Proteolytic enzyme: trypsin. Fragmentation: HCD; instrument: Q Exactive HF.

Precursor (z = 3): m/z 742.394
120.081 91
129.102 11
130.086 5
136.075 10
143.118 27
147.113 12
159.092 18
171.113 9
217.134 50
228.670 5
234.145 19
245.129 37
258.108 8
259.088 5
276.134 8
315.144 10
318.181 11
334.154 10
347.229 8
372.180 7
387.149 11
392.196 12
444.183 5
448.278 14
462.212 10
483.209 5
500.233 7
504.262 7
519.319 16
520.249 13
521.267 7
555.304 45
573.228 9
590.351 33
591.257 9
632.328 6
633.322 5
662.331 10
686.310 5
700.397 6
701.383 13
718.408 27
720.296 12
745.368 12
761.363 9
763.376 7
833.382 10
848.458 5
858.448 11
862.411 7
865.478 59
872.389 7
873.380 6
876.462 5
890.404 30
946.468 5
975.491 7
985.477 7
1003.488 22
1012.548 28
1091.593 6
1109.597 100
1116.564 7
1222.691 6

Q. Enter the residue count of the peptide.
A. Length: 19 residues.

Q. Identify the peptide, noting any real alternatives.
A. {"GIFWQEEIIPFFQAATLSK": 0.99}

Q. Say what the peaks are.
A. y(10) (1109.597); immonium F (120.081); y(8) (865.478); internal PF-CO (217.134); y(10) 2+ (555.304); internal PF (245.129); y(6) (590.351); b(7) (890.404); y(9) (1012.548); y(7) (718.408); a(2) (143.118); b(8) (1003.488); y(2) (234.145); immonium W (159.092); y(5) (519.319); y(4) (448.278); y(7)-NH3 (701.383); y(1) (147.113); internal PFF (392.196); b(3) (318.181); internal QEE (387.149); y(1)-H2O (129.102); internal FW (334.154); internal PFFQAA (662.331); internal WQ (315.144); internal FWQ (462.212); b(6) (761.363); internal FWQE (591.257); internal WQEE (573.228); b(2) (171.113); y(3) (347.229); internal QE (258.108); internal FQ (276.134); internal EEI (372.180); b(4) (504.262); internal QEEI (500.233); b(7)-H2O (872.389); b(8)-H2O (985.477); b(9) (1116.564); a(8) (975.491); a(7) (862.411); b(7)-NH3 (873.380); y(11) (1222.691); y(7)-H2O (700.397); y(10)-H2O (1091.593); y(1)-NH3 (130.086); y(8)-NH3 (848.458)